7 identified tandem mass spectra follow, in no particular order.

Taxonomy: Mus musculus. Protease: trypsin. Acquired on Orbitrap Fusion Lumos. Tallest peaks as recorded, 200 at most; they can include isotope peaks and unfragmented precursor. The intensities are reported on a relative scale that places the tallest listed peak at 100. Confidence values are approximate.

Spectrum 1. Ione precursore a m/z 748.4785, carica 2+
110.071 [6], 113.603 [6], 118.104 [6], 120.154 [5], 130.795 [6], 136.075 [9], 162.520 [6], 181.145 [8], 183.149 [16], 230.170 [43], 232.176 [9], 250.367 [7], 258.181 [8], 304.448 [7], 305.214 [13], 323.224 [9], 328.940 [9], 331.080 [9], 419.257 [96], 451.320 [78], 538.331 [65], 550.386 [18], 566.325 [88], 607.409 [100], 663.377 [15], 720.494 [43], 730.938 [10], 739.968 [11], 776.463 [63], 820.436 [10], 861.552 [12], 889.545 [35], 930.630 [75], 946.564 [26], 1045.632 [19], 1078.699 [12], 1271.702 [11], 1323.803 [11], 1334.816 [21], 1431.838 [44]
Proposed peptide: (+304.21)-NFPIIGVK(+304.21) (prob. 0.99)
Modified residues: a TMTpro tag on the N-terminus and a TMTpro tag on K8; Bonds covered: 7 of 7; Stretches of unproven order: none
Peak assignments: 305.214 whole tag | 419.257 b1 | 451.320 y1 | 538.331 a2 | 550.386 y2 | 566.325 b2 | 607.409 y3 | 663.377 b3 | 720.494 y4 | 739.968 prec-NH3^2 | 776.463 b4 | 861.552 a5 | 889.545 b5 | 930.630 y6 | 946.564 b6 | 1045.632 b7

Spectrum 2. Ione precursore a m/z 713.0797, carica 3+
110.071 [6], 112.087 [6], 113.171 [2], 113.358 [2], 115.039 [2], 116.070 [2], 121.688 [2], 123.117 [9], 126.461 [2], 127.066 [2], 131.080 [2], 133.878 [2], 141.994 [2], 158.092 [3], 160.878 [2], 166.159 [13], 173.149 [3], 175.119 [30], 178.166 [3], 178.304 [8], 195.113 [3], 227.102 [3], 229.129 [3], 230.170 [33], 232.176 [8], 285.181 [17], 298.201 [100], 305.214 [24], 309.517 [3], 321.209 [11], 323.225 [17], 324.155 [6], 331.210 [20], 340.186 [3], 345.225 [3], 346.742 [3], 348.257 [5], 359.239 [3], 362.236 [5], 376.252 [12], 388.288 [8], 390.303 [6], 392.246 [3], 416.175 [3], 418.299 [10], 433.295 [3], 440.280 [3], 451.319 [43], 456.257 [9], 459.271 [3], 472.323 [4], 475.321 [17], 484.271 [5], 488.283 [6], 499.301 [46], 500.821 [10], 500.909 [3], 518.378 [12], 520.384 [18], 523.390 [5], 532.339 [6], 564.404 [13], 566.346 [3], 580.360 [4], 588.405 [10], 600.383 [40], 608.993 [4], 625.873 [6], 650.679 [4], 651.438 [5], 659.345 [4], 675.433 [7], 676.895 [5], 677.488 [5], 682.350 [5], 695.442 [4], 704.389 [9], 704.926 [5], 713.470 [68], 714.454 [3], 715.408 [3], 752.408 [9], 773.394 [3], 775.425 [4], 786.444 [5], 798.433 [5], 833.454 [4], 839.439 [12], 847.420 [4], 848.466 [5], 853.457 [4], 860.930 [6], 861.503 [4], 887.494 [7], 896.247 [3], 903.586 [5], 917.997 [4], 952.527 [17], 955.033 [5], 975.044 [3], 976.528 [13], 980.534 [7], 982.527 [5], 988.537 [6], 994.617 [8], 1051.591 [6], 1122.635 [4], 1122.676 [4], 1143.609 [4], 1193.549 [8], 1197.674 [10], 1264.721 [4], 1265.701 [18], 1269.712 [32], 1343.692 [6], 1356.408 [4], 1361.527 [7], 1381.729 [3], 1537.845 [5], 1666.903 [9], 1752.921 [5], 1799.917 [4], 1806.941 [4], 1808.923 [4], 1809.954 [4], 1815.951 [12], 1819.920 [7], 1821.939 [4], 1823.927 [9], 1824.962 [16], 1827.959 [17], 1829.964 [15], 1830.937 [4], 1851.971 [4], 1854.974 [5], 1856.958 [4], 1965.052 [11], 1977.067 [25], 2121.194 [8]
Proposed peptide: (+304.21)-GK(+304.21)AEQQTADQLLAR (prob. 0.90)
Modified residues: a TMTpro tag on the N-terminus and a TMTpro tag on K2; Bonds covered: 12 of 13; Stretches of unproven order: L12-A13
Peak assignments: 112.087 imm(R-NH3) | 158.092 y1-NH3 | 175.119 y1 | 229.129 y2-NH3 | 305.214 whole tag | 359.239 y3 | 362.236 b1 | 433.295 b3^2 | 472.323 y4 | 600.383 y5 | 625.873 b6^2 | 715.408 y6 | 786.444 y7 | 833.454 b10^2 | 887.494 y8 | 994.617 b4 | 1122.676 b5 | 1143.609 y10 | 1343.692 y12 | 1537.845 b9

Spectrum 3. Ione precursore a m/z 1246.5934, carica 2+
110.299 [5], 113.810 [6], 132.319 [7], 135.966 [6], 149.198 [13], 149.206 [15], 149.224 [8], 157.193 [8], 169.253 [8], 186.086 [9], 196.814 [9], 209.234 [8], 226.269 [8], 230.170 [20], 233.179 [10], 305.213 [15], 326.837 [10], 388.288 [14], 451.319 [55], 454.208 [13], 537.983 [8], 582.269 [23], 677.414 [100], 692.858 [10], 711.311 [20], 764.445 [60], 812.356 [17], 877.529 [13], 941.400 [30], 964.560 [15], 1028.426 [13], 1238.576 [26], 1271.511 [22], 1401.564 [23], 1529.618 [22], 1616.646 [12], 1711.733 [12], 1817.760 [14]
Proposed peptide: [+304.2071]-C[+45.9877]QETESNEEQSISPEK[+304.2071] (prob. 0.90)
Peak assignments: 305.213 whole tag | 451.319 y1 | 454.208 b1 | 582.269 b2 | 677.414 y3 | 711.311 b3 | 764.445 y4 | 812.356 b4 | 877.529 y5 | 941.400 b5 | 964.560 y6 | 1028.426 b6 | 1271.511 b8

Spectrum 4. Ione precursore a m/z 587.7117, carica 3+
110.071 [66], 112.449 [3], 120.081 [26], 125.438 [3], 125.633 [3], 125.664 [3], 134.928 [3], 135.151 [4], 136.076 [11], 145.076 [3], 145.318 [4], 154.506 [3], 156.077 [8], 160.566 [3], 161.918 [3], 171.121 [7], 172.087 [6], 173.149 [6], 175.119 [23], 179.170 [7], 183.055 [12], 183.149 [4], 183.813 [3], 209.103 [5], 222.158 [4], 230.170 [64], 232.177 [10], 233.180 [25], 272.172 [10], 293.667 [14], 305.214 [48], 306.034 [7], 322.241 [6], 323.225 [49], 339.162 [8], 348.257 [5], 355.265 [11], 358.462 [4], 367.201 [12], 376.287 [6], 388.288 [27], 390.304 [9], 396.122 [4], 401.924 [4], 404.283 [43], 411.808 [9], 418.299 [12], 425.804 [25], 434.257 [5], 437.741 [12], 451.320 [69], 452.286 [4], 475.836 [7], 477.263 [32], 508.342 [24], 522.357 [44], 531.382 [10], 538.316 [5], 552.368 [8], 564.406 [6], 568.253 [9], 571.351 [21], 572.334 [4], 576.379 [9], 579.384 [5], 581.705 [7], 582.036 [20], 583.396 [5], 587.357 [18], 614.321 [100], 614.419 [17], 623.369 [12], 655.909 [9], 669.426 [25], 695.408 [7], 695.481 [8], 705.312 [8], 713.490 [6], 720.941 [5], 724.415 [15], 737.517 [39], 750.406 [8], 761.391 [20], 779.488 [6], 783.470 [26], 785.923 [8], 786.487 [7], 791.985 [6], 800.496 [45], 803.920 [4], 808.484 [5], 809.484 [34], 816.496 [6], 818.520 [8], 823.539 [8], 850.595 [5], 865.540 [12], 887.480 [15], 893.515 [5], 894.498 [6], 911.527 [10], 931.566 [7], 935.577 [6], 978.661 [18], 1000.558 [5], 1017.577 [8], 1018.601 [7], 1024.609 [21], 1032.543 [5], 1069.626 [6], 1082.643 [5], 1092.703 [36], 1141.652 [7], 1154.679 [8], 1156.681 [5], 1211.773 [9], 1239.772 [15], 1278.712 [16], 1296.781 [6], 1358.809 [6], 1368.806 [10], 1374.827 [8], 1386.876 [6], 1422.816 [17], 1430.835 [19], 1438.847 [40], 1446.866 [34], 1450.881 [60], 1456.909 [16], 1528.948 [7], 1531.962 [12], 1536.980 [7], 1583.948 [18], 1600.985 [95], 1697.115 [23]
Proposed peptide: (+304.21)-K(+304.21)IQNFAK(+304.21) (prob. 0.99)
Modified residues: a TMTpro tag on the N-terminus, a TMTpro tag on K1 and a TMTpro tag on K7; Bonds covered: 6 of 6; Stretches of unproven order: none
Peak assignments: 120.081 imm(F) | 135.151 reporter | 305.214 whole tag | 425.804 b2^2 | 451.320 y1 | 522.357 y2 | 581.705 prec-H2O^3 | 582.036 prec-NH3^3 | 655.909 b6^2 | 669.426 y3 | 737.517 b1 | 783.470 y4 | 850.595 b2 | 894.498 y5-NH3 | 911.527 y5 | 978.661 b3 | 1024.609 y6 | 1092.703 b4 | 1211.773 a5 | 1239.772 b5

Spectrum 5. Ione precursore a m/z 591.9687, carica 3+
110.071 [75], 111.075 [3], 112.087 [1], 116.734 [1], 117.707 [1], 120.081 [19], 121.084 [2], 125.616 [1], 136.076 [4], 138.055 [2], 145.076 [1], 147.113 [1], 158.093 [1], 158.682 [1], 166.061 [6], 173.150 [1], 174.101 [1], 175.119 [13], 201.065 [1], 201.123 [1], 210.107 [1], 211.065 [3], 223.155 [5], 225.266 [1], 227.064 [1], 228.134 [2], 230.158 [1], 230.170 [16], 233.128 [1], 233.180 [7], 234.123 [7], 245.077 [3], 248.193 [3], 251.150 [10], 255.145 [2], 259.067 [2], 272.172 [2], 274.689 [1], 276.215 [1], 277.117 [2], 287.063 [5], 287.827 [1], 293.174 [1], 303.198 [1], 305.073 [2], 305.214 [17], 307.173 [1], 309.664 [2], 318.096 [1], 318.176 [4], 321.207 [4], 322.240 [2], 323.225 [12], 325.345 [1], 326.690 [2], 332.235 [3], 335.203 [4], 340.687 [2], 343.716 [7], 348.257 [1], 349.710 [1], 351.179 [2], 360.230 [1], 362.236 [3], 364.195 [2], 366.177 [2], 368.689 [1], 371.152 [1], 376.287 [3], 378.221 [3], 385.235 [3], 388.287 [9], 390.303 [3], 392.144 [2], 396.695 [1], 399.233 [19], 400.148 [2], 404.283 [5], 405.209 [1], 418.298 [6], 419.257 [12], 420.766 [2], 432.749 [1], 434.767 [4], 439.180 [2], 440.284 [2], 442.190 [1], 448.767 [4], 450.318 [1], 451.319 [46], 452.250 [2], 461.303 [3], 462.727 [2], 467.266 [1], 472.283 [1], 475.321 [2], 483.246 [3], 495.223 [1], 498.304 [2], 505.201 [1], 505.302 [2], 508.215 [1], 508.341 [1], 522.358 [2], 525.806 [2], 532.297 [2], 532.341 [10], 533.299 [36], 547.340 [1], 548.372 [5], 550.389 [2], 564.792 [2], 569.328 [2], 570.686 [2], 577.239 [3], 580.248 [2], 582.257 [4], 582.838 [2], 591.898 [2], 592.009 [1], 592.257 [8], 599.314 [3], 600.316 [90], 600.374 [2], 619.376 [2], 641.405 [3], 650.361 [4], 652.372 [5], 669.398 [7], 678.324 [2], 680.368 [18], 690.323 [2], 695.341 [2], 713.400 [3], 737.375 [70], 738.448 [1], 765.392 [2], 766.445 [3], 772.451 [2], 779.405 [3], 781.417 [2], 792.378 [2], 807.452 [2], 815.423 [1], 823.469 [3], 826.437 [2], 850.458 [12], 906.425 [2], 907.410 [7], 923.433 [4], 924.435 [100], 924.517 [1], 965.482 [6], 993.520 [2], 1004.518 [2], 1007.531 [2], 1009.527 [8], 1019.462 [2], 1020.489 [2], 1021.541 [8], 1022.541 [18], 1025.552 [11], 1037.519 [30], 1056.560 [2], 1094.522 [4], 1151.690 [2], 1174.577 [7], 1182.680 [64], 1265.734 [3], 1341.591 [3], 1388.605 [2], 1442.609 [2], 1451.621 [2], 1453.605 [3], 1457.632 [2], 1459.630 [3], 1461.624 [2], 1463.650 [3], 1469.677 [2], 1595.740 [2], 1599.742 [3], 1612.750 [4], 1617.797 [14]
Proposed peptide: [+304.2071]-NNFEDLHC[+45.9877]K[+304.2071] (prob. 0.90)
Peak assignments: 110.071 imm(H) | 111.075 imm(H) M+1 | 120.081 imm(F) | 121.084 imm(F) M+1 | 223.155 int. LH-CO | 227.064 int. ED-H2O | 245.077 int. ED | 251.150 int. LH | 259.067 int. HC[+45.9877]-CO | 277.117 int. FE | 287.063 int. HC[+45.9877] | 305.214 whole tag | 366.177 int. DLH | 392.144 int. FED | 400.148 int. LHC[+45.9877] | 419.257 b1 | 451.319 y1 | 483.246 y5^2 | 505.302 a2 | 533.299 b2 | 600.316 y2 | 652.372 a3 | 678.324 y8^2 | 680.368 b3 | 737.375 y3 | 792.378 b4-NH3 | 850.458 y4 | 906.425 b5-H2O | 907.410 b5-NH3 | 924.435 b5 | 965.482 y5 | 1009.527 a6 | 1020.489 b6-NH3 | 1037.519 b6 | 1094.522 y6 | 1174.577 b7

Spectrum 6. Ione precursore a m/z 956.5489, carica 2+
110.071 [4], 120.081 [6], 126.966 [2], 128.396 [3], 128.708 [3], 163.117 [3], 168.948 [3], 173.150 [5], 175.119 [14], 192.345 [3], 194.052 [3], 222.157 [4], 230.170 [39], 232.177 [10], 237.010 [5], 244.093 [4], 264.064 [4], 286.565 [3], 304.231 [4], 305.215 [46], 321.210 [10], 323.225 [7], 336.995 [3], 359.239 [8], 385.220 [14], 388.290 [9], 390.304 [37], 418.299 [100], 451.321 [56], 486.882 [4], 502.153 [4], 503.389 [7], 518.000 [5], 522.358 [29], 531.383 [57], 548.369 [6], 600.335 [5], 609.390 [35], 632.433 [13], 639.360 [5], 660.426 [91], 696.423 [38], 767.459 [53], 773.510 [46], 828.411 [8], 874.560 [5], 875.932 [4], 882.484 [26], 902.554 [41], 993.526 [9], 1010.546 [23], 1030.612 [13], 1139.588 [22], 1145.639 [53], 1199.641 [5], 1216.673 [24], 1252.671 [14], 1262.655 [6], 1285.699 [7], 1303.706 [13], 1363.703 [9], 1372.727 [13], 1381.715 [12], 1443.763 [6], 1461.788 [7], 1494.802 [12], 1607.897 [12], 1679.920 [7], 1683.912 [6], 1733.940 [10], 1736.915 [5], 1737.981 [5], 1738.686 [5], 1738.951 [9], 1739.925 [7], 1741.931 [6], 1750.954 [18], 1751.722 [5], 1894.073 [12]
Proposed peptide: (+304.21)-LLELEQDASSAK(+304.21) (prob. 0.99)
Modified residues: a TMTpro tag on the N-terminus and a TMTpro tag on K12; Bonds covered: 11 of 11; Stretches of unproven order: none
Peak assignments: 244.093 int. QD | 305.215 whole tag | 390.304 a1 | 418.299 b1 | 451.321 y1 | 503.389 a2 | 522.358 y2 | 531.383 b2 | 609.390 y3 | 632.433 a3 | 660.426 b3 | 696.423 y4 | 767.459 y5 | 773.510 b4 | 874.560 a5 | 882.484 y6 | 902.554 b5 | 993.526 y7-NH3 | 1010.546 y7 | 1030.612 b6 | 1139.588 y8 | 1145.639 b7 | 1199.641 b8-NH3 | 1216.673 b8 | 1252.671 y9 | 1285.699 b9-H2O | 1303.706 b9 | 1363.703 y10-H2O | 1372.727 b10-H2O | 1381.715 y10 | 1443.763 b11-H2O | 1461.788 b11 | 1494.802 y11

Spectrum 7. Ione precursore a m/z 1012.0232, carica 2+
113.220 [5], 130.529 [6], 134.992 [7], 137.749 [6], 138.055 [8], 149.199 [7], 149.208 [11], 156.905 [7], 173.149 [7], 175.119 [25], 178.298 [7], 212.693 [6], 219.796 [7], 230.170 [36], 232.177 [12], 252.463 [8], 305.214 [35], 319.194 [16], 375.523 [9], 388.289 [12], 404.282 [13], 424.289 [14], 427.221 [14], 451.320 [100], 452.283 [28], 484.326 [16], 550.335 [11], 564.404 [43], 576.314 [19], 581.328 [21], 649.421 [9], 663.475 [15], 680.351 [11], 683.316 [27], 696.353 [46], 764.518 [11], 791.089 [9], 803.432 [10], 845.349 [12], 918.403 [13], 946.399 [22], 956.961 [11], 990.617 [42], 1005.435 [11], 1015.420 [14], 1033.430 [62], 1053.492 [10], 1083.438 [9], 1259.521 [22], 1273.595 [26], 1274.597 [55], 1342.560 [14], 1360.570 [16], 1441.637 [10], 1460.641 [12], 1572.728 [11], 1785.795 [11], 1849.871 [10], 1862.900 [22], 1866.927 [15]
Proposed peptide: [+304.2071]-FEDC[+45.9877]TSPETVIK[+304.2071] (prob. 0.90)
Peak assignments: 305.214 whole tag | 424.289 a1 | 427.221 int. PETV | 451.320 y1 | 452.283 b1 | 564.404 y2 | 581.328 b2 | 663.475 y3 | 696.353 b3 | 764.518 y4 | 845.349 b4 | 918.403 a5 | 946.399 b5 | 990.617 y6 | 1005.435 a6 | 1015.420 b6-H2O | 1033.430 b6 | 1259.521 b8 | 1342.560 b9-H2O | 1360.570 b9 | 1441.637 b10-H2O | 1572.728 b11